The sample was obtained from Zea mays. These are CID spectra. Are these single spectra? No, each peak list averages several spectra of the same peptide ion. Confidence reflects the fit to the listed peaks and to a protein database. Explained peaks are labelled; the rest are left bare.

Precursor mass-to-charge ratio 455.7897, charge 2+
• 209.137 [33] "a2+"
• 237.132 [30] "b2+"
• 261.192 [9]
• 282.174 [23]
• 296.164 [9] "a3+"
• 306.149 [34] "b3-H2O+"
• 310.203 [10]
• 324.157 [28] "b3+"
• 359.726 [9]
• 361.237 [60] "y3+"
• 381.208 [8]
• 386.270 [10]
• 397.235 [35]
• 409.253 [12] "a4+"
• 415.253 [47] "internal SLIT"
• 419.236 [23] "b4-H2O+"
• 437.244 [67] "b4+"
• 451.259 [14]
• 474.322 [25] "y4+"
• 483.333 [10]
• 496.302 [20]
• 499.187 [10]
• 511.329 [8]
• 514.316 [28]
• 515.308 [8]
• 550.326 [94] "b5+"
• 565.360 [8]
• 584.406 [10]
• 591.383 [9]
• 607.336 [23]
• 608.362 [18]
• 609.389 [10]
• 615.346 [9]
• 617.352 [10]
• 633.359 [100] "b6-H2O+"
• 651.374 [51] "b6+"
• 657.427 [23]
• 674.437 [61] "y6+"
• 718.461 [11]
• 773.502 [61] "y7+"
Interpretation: HVSLITIK
Assignment confidence: 99%
Modified residues: none; Order not fixed by the main ion series: I7-K8